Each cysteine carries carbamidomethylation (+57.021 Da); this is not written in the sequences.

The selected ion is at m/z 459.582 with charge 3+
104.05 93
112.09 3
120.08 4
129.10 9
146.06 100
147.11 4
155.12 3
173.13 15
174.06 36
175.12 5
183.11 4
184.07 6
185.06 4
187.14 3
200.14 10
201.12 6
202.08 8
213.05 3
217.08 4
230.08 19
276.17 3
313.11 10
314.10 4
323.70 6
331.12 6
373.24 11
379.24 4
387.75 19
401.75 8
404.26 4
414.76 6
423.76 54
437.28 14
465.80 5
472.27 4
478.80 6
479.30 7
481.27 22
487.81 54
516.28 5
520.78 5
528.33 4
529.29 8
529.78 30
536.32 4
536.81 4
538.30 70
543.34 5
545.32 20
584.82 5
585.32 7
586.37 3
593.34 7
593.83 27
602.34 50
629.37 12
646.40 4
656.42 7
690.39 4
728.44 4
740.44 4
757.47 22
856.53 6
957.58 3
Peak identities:
y1+ 147.11
y3+ 404.26
y6++ 387.75
y7++ 437.28
y8++ 487.81
y9++ 545.32
y10++ 602.34
b1+ 174.06
y1-H2O+ 129.10
y4-NH3+ 543.34
y5-NH3+ 656.42
y6-NH3+ 757.47
y6-NH3++ 379.24
y7-NH3+ 856.53
y8-NH3+ 957.58
y8-H2O++ 478.80
y8-NH3++ 479.30
y9-H2O++ 536.32
y9-NH3++ 536.81
y10-H2O++ 593.34
y10-NH3++ 593.83
a1+ 146.06
int(TV-CO) 173.13
int(TV-H2O) 183.11
int(TV) 201.12
int(ND-CO) 202.08
int(DT) 217.08
int(ND) 230.08
int(NDT-H2O) 313.11
int(NDT) 331.12
M immonium 104.05
R-NH3 immonium 112.09
Peptide matches: {"[Acetyl]-MNDTVTIRTRK": "favoured", "[Acetyl]-MNDTVTLRTRK": "outside chance"}

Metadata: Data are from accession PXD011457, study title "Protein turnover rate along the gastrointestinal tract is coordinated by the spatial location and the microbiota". The sample was obtained from Mus musculus. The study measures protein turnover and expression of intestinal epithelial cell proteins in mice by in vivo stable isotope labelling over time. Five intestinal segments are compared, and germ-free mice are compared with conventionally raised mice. Recorded for this sample: fraction: SAX fraction pH 11. The digestion used trypsin. Fragmentation used: HCD.